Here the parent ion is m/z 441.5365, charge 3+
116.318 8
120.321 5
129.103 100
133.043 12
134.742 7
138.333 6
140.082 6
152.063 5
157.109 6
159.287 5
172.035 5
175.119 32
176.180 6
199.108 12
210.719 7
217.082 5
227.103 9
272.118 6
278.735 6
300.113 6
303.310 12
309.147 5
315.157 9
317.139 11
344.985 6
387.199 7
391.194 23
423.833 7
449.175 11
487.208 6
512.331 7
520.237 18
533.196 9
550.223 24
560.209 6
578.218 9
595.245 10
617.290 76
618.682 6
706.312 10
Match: RC(cam)C(cam)TKPESER
Probability: 99%
Close rivals: none found
Mods: carbamidomethylation on C2 and carbamidomethylation on C3
Elemental formula: C50H87N19O19S2
Mass error: +0.7 ppm
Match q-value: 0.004
Cleavage: one end was not made by the enzyme
Peak labels: 175.119 y1, 391.194 y3, 520.237 y4, 617.290 y5, 309.147 y5++, 317.139 b2, 578.218 b4, 706.312 b5, 157.109 y1-H2O, 300.113 b2-NH3, 560.209 b4-H2O, 449.175 a3, 550.223 a4, 133.043 C(cam) immonium

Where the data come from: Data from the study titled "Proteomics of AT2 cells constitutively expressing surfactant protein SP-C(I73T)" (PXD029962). Taxonomy: Mus musculus. Conditions of this sample: strain: C57BL/6J; material: isolated lung alveolar type 2 cells; genotype: wild type (WT/CreERT). For digestion, trypsin was used. Mass spectrometer: Q Exactive HF. Fragmentation method: HCD.